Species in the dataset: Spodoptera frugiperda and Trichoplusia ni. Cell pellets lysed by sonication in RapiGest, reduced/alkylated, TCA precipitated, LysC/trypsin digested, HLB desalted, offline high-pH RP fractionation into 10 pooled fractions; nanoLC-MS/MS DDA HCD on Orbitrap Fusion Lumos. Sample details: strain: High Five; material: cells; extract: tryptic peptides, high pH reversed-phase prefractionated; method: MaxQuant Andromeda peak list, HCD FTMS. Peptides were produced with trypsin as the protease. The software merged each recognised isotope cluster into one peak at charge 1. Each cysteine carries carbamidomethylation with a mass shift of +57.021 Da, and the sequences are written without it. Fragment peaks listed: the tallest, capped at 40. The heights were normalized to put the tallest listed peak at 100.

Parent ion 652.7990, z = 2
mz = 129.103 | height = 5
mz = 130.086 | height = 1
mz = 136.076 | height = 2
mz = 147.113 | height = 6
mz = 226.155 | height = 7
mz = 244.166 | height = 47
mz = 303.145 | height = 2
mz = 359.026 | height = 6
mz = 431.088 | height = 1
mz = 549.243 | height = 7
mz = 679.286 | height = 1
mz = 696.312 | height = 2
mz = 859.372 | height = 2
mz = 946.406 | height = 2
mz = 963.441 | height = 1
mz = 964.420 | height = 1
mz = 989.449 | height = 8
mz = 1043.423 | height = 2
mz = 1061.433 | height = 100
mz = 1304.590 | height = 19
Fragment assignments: 1061.433 -> b8, 244.166 -> y2, 1304.590 -> prec, 226.155 -> y2-H2O, 549.243 -> b4, 147.113 -> y1, 129.103 -> y1-H2O, 1043.423 -> b8-H2O, 696.312 -> b5, 303.145 -> b2-NH3, 946.406 -> b7, 859.372 -> b6, 136.076 -> immonium Y, 679.286 -> b5-NH3, 130.086 -> y1-NH3
Candidate sequences:
* YRNDFYSDPK, probability 99%
Modified residues: none; Formula: C59H81N15O19; Theoretical neutral mass: 1303.5833 Da; Precursor error: +0.1 ppm; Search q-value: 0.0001; Protein match: Bleomycin hydrolase (LOC113502864, A0A7E5WI75); Position in protein: 39-48; Precursor neutral mass: 1303.583 Da; Order not fixed by the main ion series: Y1-D4